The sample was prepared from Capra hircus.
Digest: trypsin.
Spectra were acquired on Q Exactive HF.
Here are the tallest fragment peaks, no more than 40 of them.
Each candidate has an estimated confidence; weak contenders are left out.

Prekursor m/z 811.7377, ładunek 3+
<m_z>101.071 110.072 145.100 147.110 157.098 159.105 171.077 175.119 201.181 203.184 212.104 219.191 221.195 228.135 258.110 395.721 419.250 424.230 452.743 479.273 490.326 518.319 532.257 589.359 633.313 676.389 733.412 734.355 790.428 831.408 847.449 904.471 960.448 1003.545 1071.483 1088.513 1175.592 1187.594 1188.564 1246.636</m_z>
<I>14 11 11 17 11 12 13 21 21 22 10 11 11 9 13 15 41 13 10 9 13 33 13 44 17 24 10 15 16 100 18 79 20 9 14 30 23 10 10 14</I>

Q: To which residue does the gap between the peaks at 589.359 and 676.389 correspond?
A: They sit 87.030 apart, and that matches serine (S) (residue mass 87.032).

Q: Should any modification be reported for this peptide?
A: Affirmative: an iTRAQ 8-plex tag on the N-terminus.

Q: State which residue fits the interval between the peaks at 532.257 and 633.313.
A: The step is 101.056; threonine (T) has residue mass 101.048 and matches it.

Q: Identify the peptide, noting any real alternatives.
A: [+304.2054]-NVASGGGGVGDAVQEPTTGNWR (confident)

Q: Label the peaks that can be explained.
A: 175.119 is y1, 532.257 is y4, 633.313 is y5, 734.355 is y6, 831.408 is y7, 960.448 is y8, 1088.513 is y9, 1187.594 is y10, 419.250 is b1, 518.319 is b2, 589.359 is b3, 676.389 is b4, 733.412 is b5, 790.428 is b6, 847.449 is b7, 904.471 is b8, 1003.545 is b9, 1175.592 is b11, 1246.636 is b12, 1071.483 is y9-NH3, 490.326 is a2, 157.098 is internal-GV, 228.135 is internal-VQ, 101.071 is immonium Q